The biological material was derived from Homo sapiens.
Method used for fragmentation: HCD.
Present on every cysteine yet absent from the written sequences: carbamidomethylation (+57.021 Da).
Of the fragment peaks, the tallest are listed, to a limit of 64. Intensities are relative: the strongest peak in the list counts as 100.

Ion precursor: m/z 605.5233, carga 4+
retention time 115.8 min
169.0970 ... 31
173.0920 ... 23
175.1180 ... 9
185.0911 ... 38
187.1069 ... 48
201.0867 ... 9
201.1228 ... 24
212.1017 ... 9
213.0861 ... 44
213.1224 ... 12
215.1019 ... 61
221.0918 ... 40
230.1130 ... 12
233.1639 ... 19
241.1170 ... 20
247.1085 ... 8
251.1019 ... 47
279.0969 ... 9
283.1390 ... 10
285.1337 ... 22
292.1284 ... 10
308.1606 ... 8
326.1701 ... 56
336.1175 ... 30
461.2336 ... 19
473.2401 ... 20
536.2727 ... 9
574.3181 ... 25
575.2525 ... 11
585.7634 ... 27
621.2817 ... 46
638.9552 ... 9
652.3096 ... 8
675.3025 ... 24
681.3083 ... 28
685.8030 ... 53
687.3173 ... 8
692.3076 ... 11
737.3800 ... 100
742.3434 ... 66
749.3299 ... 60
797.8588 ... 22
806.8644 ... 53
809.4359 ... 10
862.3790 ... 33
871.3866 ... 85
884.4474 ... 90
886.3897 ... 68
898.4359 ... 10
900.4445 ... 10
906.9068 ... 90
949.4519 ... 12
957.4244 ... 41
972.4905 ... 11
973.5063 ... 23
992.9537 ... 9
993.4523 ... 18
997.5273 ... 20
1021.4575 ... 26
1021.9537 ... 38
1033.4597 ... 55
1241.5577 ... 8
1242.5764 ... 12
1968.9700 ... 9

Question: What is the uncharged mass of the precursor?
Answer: 2418.064 Da, obtained as 4 × (m/z − 1.00728).

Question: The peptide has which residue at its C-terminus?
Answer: R, arginine.

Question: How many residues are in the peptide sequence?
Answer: Peptide length = 22 residues.

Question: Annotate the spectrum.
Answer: 175.12 y1, 692.31 y6, 749.33 y7, 886.39 y8, 1033.46 y9, 585.76 y10^2+, 1241.56 y11, 621.28 y11^2+, 685.80 y12^2+, 742.34 y13^2+, 806.86 y14^2+, 871.39 y15^2+, 906.91 y16^2+, 957.42 y17^2+, 992.95 y18^2+, 1021.46 y19^2+, 681.31 y19^3+, 215.10 b2, 797.86 y14-H2O^2+, 862.38 y15-H2O^2+, 187.11 a2, 173.09 internal AT, 201.09 internal AE, 212.10 internal GAT-H2O, 221.09 internal YG, 230.11 internal GAT, 251.10 internal DY-CO, 279.10 internal DY, 285.13 internal HF, 292.13 internal YGA, 336.12 internal DYG, 993.45 y18^2+ isotope, 1021.95 y19^2+ isotope

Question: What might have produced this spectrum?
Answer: VDYGATAEELEAHFHGCGSVNR
Chance of being right: 99%

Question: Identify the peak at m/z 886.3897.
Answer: The peak at m/z 886.3897 is the ion y8, which here means the last 8 residues (HGCGSVNR), charge 1+.

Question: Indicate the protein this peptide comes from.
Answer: Polyadenylate-binding protein 2 (PABPN1, Q86U42), residues 179 to 200.

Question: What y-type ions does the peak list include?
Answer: y1, y6, y7, y8, y9, y10, y11, y12, y13, y14, y15, y16, y17, y18 and y19.